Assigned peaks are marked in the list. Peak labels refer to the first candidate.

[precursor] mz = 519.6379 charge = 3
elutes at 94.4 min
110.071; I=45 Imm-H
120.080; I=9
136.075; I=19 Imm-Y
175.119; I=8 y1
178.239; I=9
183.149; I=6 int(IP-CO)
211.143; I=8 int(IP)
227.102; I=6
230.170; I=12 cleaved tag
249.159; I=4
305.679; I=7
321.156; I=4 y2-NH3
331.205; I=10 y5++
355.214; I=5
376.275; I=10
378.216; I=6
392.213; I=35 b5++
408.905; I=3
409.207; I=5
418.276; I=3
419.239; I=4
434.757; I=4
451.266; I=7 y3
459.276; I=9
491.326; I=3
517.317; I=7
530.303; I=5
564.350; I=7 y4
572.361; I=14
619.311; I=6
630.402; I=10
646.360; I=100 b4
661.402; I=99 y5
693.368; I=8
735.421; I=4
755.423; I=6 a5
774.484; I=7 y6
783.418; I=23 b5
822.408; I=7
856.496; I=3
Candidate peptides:
* (tmt)-LSTDHIPILYR (confidence 99%)
PTMs: a TMT 6/10/11-plex tag on the N-terminus | Elemental formula: C69[13C]4H118N17[15N]O19 | Calculated mass: 1555.8925 Da | Error: -0.4 ppm | Intensity explained: 72% | Bonds covered: 6 of 10 | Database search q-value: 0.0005 | Source protein: glutamine--fructose-6-phosphate transaminase (isomerizing) (GFPT1, A0ABI7ZBA2) | Position in protein: 245-255 | Species: Felis catus | Neutral mass: 1555.892 Da | Residues the ladder does not order: L1-D4, L9-Y10

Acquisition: The sample under study is from Felis catus. Sample details: material: kidney medulla. Digestion enzyme: trypsin. Instrument for these spectra: Orbitrap Fusion Lumos.